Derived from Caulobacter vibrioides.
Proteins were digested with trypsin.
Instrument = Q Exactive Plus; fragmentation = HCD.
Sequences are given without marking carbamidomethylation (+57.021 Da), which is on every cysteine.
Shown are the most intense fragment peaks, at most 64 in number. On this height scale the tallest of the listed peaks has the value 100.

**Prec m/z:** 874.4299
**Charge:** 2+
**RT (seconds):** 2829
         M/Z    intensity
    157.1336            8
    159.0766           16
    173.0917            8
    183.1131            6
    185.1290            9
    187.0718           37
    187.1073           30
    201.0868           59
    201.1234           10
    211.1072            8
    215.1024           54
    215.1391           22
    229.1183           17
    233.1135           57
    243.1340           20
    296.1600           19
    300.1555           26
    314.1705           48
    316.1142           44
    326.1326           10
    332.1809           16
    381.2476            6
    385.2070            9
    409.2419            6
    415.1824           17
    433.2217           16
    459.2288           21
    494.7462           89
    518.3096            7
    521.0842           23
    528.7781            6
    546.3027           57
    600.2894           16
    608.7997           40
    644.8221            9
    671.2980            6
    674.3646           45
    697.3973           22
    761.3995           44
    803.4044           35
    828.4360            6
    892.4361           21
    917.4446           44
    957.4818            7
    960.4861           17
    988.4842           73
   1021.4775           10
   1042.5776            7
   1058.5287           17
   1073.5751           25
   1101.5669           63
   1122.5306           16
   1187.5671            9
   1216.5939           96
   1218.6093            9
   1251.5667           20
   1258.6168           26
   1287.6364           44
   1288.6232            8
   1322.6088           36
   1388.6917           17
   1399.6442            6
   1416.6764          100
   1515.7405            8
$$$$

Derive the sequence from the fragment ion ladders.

The precursor appears at m/z 874.4299 with charge 2+; its neutral mass is 1746.845 Da.

b ions read from the N-terminal end; the starting point is a proton (1.007):
b(n) 433.2217: +432.2144 = unidentified residues
b(n) 546.3027: +113.0810 = L/I
b(n) 674.3646: +128.0619 = Q
b(n) 803.4044: +129.0398 = E
b(n) 917.4446: +114.0402 = N
b(n) 988.4842: +71.0396 = A
b(n) 1101.5669: +113.0827 = L/I
b(n) 1216.5939: +115.0270 = D
b(n) 1287.6364: +71.0425 = A
b(n) 1416.6764: +129.0400 = E
b(n) 1515.7405: +99.0641 = V
Subtracting water and the last b ion from MH+: 214.10 = a gap, perhaps D + V

That gives <432.2144>LQENALDAEV<214.10>; these steps do not settle the rest. Leu and Ile weigh the same, so both are written L.

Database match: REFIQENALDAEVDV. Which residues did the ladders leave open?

REF accounts for the 432.2144 gap (calc. 432.212).
DV accounts for the 214.10 gap (calc. 214.095).
The peptide's calculated mass is 1746.842 Da.

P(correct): 99%
Assignments:
mz,ion
1416.6764,b12
1216.5939,b10
494.7462,b8++
988.4842,b8
1101.5669,b9
201.0868,int(AE)
546.3027,b4
233.1135,y2
215.1024,y2-H2O
314.1705,y3-H2O
674.3646,b5
917.4446,b7
1287.6364,b11
316.1142,int(DAE)
608.7997,b10++
187.0718,int(DA)
803.4044,b6
300.1555,int(ALD)
1073.5751,a9
459.2288,b7++
415.1824,int(DAEV)
960.4861,a8
229.1183,int(LD)
600.2894,b10-NH3++
332.1809,y3
433.2217,b3
159.0766,int(DA-CO)
201.1234,int(LD-CO)
185.1290,int(AL)
157.1336,int(AL-CO)
1515.7405,b13
173.0917,int(AE-CO)
518.3096,a4
1399.6442,b12-NH3
Looks chimeric with: EIAIAETEMPGLM(ox)ATR, charge 2, m/z 874.93; its peaks: b2 243.1340, y7 761.3995, y8 892.4361, y9 1021.4775, y10 1122.5306, y11 1251.5667, y12 1322.6088